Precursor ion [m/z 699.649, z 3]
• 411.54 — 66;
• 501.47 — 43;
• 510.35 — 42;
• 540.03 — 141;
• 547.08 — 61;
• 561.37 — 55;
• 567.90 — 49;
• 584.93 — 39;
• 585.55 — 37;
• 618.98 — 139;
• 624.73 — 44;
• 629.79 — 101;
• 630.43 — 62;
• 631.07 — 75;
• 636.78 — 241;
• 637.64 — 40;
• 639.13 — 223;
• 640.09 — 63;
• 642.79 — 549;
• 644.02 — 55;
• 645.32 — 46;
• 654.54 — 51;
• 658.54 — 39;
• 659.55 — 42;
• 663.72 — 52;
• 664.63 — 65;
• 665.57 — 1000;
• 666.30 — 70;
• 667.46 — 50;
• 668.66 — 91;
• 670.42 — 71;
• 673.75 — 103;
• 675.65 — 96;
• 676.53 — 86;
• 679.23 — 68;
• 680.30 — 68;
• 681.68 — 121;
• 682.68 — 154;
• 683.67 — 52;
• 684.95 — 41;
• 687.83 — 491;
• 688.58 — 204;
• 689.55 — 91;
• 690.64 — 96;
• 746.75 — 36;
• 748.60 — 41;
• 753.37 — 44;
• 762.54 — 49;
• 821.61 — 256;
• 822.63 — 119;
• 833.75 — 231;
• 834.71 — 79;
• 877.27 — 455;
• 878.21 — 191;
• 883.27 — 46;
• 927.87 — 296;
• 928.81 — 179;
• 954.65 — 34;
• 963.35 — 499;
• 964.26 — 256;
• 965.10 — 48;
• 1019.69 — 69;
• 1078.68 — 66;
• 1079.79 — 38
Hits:
* ATATSC[Carbamidomethyl]R[Methyl]PC[Carbamidomethyl]PC[Carbamidomethyl]PYIDASR, 90%
PTMs: carbamidomethylation on C6, methylation on R7, carbamidomethylation on C9 and carbamidomethylation on C11
Chemical formula: C85H137N27O29S3
Monoisotopic mass: 2095.9238 Da
Cleavages seen: 9 of 17
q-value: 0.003
Protein match: Basement membrane-specific heparan sulfate proteoglycan core protein (HSPG2, P98160)
Organism: Homo sapiens
Observed mass: 2095.925 Da
Stretches of unproven order: A1-T2, P8-C9, P10-C11, P12-Y13, I14-R18
Fragment assignments:
- b9++, 510.35
- y9++, 540.03
- y5, 561.37
- b11-H2O++, 629.79
- b11++, 639.13
- y16+++, 642.79
- y11++, 668.66
- y12++, 753.37
- y7, 821.61
- y7 isotope, 822.63
- y13++, 833.75
- y14++, 877.27
- y15++, 927.87
- y16++, 963.35

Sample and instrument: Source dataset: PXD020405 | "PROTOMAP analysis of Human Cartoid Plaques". Material from Homo sapiens was analysed. The study compares the proteome of ruptured (ulcerated) regions of human carotid atherosclerotic plaques with stable plaque tissue from the same specimens, using the PROTOMAP approach. Recorded for this sample: material: carotid atherosclerotic plaque tissue; clinical group: carotid atherosclerosis; method: SDS-PAGE in-gel tryptic digest, label-free LC-MS/MS; fraction: gel band 2. Protein cleavage by trypsin. Precursors were fragmented using CID. Fragments were measured at unit resolution, so match them within 0.5 m/z.